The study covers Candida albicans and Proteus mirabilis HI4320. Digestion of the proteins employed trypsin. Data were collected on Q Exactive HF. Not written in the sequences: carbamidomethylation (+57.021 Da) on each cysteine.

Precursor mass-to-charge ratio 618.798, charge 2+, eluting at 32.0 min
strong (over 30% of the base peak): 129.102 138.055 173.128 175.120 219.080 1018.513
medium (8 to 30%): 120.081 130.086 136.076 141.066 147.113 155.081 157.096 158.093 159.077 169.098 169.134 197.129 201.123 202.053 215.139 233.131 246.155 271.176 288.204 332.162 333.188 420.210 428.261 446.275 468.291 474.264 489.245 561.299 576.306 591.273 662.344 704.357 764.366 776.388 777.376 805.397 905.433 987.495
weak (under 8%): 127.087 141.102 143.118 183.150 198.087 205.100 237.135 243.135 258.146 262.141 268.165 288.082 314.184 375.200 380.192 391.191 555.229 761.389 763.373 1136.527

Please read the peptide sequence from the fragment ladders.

The precursor, m/z 618.798 with charge state 2+, has neutral mass 1235.581 Da.

Stepping through the y ions from the C-terminus, beginning from water plus a proton (19.018):
y1 175.120: +156.102 = R
y2 246.155: +71.035 = A
y3 333.188: +87.033 = S
y4 446.275: +113.087 = L/I
y5 561.299: +115.024 = D
y6 662.344: +101.045 = T
y7 776.388: +114.044 = N
y8 905.433: +129.045 = E
y9 1018.513: +113.080 = L/I
Delta mass, final y ion to intact peptide (MH+): 218.08 = a gap, perhaps A + M(+15.99), or M + S

From a start of one proton (1.007), the b ions read from the N-terminal end:
b2 219.080: +218.073 = a gap, perhaps A + M(+15.99), or M + S
b3 332.162: +113.082 = L/I

These steps get as far as <gap 218.073>LENTDLSAR, leaving the gaps open. Leu and Ile weigh the same, so both are written L.

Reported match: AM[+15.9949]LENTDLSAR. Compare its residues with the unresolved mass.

218.073: AM[+15.9949], 218.073 by calculation
Its calculated mass is 1235.582 Da, and the precursor gives 1235.581.

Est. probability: 99%
Peak annotations: y1 = 175.120 | y2 = 246.155 | y3 = 333.188 | y4 = 446.275 | y5 = 561.299 | y6 = 662.344 | y7 = 776.388 | y8 = 905.433 | y9 = 1018.513 | b2 = 219.080 | b3 = 332.162 | y1-NH3 = 158.093 | y4-H2O = 428.261 | b2-CH4SO = 155.081 | b3-CH4SO = 268.165